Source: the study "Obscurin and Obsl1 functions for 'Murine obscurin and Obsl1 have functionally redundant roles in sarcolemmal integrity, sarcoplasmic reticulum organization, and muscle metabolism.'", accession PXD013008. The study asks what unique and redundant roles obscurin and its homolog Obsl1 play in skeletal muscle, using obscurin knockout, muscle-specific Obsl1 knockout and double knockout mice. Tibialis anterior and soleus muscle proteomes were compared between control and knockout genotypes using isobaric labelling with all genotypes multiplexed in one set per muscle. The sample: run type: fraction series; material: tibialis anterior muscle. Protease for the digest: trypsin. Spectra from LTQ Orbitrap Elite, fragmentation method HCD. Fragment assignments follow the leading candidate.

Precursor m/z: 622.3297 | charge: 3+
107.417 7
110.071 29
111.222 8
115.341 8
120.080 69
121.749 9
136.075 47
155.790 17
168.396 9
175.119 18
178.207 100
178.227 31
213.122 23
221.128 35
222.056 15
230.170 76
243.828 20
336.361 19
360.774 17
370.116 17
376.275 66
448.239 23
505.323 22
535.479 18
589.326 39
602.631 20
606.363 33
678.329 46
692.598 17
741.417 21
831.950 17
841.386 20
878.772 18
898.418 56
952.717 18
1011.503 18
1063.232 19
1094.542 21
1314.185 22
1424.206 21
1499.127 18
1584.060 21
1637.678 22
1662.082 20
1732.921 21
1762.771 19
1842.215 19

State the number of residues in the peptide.
It has 11 residues.

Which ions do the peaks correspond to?
120.08	Imm-F
136.08	Imm-Y
230.17	intact tag
376.28	y1
448.24	b1
505.32	y2
606.36	y3
678.33	b3
841.39	b4
898.42	b5
1011.50	b6
1094.54	b7-18

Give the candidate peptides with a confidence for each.
  (tmt)-W(diox)TEYGLTFTEK(tmt) (fairly high, 90%)

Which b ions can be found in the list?
b1, b3, b4, b5 and b6.

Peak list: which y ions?
y1, y2 and y3.

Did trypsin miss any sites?
None were missed.

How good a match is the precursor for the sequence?
The calculated m/z is 622.3293, so the error is +0.7 ppm.